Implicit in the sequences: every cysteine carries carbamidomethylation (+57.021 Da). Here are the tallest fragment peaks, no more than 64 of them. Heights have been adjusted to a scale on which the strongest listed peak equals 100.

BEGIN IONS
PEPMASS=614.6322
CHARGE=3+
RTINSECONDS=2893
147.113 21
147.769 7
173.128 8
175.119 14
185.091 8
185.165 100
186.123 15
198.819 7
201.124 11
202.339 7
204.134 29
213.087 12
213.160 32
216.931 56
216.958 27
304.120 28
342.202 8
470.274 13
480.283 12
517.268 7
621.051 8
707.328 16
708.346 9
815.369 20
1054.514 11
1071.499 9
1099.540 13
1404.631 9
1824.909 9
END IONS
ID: IVESPDFSKDEDYLGK, probable, 90%
Mods: none; Error: +0.9 ppm; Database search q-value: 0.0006; Observed mass: 1840.875 Da; Residues the ladder does not order: I1-V2, P5-F7, S8-D12, Y13-L14
Matched peaks:
y(1)	147.113
internal-SP	185.091
a(2)	185.165
y(2)-H2O	186.123
y(2)	204.134
internal-PD	213.087
b(2)	213.160
b(3)	342.202
y(4)	480.283
y(12)²⁺	707.328
y(14)²⁺	815.369
y(9)	1054.514

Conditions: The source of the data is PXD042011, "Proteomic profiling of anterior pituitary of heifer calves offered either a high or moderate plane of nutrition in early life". organism=Bos taurus. Sample conditions: material: anterior pituitary; time: 21 weeks of age. The protease here was trypsin. Setup: Q Exactive HF, HCD.